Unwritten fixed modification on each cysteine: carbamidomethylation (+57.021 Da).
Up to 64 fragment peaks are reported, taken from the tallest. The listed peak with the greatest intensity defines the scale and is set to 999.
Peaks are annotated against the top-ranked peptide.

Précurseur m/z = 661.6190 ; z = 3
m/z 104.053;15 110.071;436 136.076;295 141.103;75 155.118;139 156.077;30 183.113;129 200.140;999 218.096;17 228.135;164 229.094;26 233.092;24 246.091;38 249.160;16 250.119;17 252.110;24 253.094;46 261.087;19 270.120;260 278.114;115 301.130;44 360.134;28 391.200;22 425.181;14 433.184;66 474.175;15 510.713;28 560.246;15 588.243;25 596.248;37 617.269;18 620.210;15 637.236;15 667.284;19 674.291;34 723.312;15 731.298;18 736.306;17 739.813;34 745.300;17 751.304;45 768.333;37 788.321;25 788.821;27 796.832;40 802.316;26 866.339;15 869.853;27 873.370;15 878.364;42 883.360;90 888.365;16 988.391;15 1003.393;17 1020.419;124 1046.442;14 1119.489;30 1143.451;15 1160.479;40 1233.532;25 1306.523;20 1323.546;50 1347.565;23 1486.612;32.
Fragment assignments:
* 270.120 = y(2)+
* 433.184 = y(3)+
* 596.248 = y(4)+
* 667.284 = y(5)+
* 768.333 = y(6)+
* 883.360 = y(7)+
* 1020.419 = y(8)+
* 510.713 = y(8)++
* 1119.489 = y(9)+
* 560.246 = y(9)++
* 1233.532 = y(10)+
* 617.269 = y(10)++
* 1347.565 = y(11)+
* 674.291 = y(11)++
* 739.813 = y(12)++
* 796.832 = y(13)++
* 878.364 = y(14)++
* 228.135 = b(2)+
* 391.200 = b(3)+
* 252.110 = y(2)-H2O+
* 253.094 = y(2)-NH3+
* 751.304 = y(6)-NH3+
* 866.339 = y(7)-NH3+
* 1003.393 = y(8)-NH3+
* 731.298 = y(12)-NH3++
* 788.321 = y(13)-NH3++
* 869.853 = y(14)-NH3++
* 200.140 = a(2)+
* 218.096 = int. NM-CO
* 229.094 = int. NN
* 246.091 = int. NM
* 250.119 = int. YN-CO
* 278.114 = int. YN
* 301.130 = int. YH
* 360.134 = int. NMN
* 425.181 = int. HDTA
* 474.175 = int. NMNN
* 104.053 = immonium M
* 110.071 = immonium H
* 136.076 = immonium Y
* 788.821 = y(13)-NH3++ iso1
Best hit: NIYNMNNVHDTAYYHN
Match probability: 99%
Other candidates: nothing close
Monoisotopic mass: 1981.8377 Da; Error: -1.3 ppm; Share of listed intensity explained: 81%; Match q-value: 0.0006; Protein: Merozoite surface protein MSA180 (PF3D7_1014100, Q8IJQ4); Position in protein: 703-718; Protein's organism: Plasmodium falciparum; Measured neutral mass: 1981.835 Da; Peptide ends: one end was not made by the enzyme; Residues whose order the peaks leave open: N1-I2, H15-N16

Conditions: Organism: Plasmodium falciparum 3D7. Sample conditions: material: schizonts (in human erythrocytes); extract: anti-HA immunoprecipitate, SDS-PAGE gel band; fraction: gel band J. Digestion: trypsin. The spectra come from Orbitrap Fusion Lumos, and fragmentation was by HCD.